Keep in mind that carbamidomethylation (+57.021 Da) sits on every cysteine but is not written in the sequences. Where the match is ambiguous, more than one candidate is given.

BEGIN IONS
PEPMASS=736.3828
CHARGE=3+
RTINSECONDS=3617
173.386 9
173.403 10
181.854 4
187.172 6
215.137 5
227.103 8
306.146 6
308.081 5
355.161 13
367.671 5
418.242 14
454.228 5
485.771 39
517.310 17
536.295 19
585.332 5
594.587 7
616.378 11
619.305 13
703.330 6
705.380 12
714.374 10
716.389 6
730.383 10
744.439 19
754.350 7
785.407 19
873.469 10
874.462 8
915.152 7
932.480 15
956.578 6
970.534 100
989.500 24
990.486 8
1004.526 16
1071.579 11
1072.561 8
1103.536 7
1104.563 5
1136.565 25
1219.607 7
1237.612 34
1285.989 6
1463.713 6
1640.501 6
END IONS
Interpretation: KDEVLEAFGFTPEQVVGSVR, probability 99%
Monoisotopic mass: 2206.1270 Da
Precursor mass error: -0.2 ppm
Protein match: Transketolase (tkt1, A0A0D8FXP6)
Residues: 636-655
Neutral mass: 2206.127 Da
Fragment ions: y4 at 418.242, y5 at 517.310, y6 at 616.378, y7 at 744.439, y9 at 970.534, y9 2+ at 485.771, y10 at 1071.579, y10 2+ at 536.295, b5 at 585.332, b6 at 714.374, b7 at 785.407, b8 at 932.480, b9 at 989.500, b10 at 1136.565, b11 at 1237.612, b11 2+ at 619.305, b13 at 1463.713, b2-NH3 at 227.103, b3-H2O at 355.161, b4-H2O at 454.228, b11-H2O at 1219.607, prec-H2O 3+ at 730.383, int. GFT at 306.146

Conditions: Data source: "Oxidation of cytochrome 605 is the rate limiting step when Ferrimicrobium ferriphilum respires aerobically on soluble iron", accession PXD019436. organism=Ferrimicrobium acidiphilum DSM 19497. Sample conditions: run type: fraction series; strain: DSM 19497; material: cells; fraction: basic reverse phase fraction 12. Cleavage enzyme: trypsin. How were the spectra acquired? On Orbitrap Fusion, using HCD.